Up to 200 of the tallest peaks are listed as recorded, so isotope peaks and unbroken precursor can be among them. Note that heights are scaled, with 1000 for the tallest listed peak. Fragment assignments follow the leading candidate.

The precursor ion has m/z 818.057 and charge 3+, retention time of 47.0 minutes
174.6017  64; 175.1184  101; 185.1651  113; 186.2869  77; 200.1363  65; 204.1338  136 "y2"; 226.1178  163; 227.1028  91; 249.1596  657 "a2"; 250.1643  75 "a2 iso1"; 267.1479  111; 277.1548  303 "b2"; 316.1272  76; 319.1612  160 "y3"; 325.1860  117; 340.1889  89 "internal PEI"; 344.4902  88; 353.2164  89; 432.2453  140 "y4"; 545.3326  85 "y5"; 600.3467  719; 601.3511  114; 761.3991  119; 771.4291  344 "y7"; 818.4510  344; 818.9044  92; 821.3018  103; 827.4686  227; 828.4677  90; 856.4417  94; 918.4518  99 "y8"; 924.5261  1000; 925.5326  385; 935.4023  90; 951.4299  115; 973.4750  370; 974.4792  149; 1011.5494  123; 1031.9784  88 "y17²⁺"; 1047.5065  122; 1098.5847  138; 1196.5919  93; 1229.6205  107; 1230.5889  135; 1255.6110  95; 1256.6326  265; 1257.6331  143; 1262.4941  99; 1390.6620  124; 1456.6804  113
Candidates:
- YLLEDDEWKNDIM[+15.9949]PEILDGK	0.90
Theoretical neutral mass: 2451.1516 Da
Matched intensity: 24%
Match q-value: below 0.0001
Protein match: Nucleolar GTP-binding protein 1 (NOG1, Q02892)
Precursor neutral mass: 2451.149 Da
Order not shown by the fragments: Y1-L2, E4-I12, P14-E15, G19-K20

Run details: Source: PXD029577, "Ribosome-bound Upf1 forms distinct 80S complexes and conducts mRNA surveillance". The material is from Saccharomyces cerevisiae. Experimental condition: method: Orbitrap Fusion Lumos, C-terminal FLAG tag dataset. Protease used: trypsin.